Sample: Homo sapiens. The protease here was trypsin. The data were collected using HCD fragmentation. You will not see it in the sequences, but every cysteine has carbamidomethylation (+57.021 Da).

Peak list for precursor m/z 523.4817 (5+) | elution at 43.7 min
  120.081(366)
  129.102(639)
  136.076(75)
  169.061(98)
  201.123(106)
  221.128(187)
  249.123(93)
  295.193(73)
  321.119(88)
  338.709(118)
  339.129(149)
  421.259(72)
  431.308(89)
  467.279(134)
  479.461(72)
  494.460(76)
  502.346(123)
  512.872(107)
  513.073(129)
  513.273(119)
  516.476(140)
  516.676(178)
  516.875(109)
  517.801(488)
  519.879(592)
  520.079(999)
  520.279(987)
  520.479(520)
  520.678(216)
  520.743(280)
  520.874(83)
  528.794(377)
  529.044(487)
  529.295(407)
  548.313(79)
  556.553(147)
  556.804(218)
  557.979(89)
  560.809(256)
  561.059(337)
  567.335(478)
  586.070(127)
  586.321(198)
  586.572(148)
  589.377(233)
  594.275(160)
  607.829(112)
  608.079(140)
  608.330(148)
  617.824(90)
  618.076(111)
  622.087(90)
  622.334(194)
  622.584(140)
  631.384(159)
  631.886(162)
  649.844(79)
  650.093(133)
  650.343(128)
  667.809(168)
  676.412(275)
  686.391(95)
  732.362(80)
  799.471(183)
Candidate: QGSTQGRLDDFFKVTGSLSSAKRK
Conf.: 0.90
PTMs: none | Formula: C112H185N35O37 | Theoretical neutral mass: 2612.3671 Da | Precursor error: +1.9 ppm | Matched intensity: 54% | Bonds covered: 8 of 23 | From protein: Flap endonuclease 1 (FEN1, P39748) | Residues: 333-356 | Species: Homo sapiens | Order taken from the database: Q1-F12, G16-L18, K22-K24
Peaks accounted for:
  120.081(366) <immonium F>
  129.102(639) <y1-H2O>
  136.076(75) <?>
  169.061(98) <b2-NH3>
  201.123(106) <?>
  221.128(187) <?>
  249.123(93) <?>
  295.193(73) <y5^2>
  321.119(88) <?>
  338.709(118) <y6^2>
  339.129(149) <?>
  421.259(72) <y12^3>
  431.308(89) <y3>
  467.279(134) <y9^2>
  479.461(72) <?>
  494.460(76) <?>
  502.346(123) <y4>
  512.872(107) <?>
  513.073(129) <?>
  513.273(119) <?>
  516.476(140) <?>
  516.676(178) <?>
  516.875(109) <?>
  517.801(488) <y10^2>
  519.879(592) <parent-H2O^5>
  520.079(999) <parent-NH3^5>
  520.279(987) <parent-NH3^5 13C>
  520.479(520) <parent-NH3^5 13C2>
  520.678(216) <parent-NH3^5 13C3>
  520.743(280) <b10-H2O^2>
  520.874(83) <?>
  528.794(377) <?>
  529.044(487) <?>
  529.295(407) <?>
  548.313(79) <?>
  556.553(147) <?>
  556.804(218) <?>
  557.979(89) <?>
  560.809(256) <?>
  561.059(337) <?>
  567.335(478) <y11^2>
  586.070(127) <?>
  586.321(198) <?>
  586.572(148) <?>
  589.377(233) <y5>
  594.275(160) <b11-H2O^2>
  607.829(112) <?>
  608.079(140) <?>
  608.330(148) <?>
  617.824(90) <?>
  618.076(111) <?>
  622.087(90) <?>
  622.334(194) <?>
  622.584(140) <?>
  631.384(159) <y12^2>
  631.886(162) <y12^2 13C>
  649.844(79) <?>
  650.093(133) <?>
  650.343(128) <?>
  667.809(168) <b12-H2O^2>
  676.412(275) <y6>
  686.391(95) <?>
  732.362(80) <?>
  799.471(183) <?>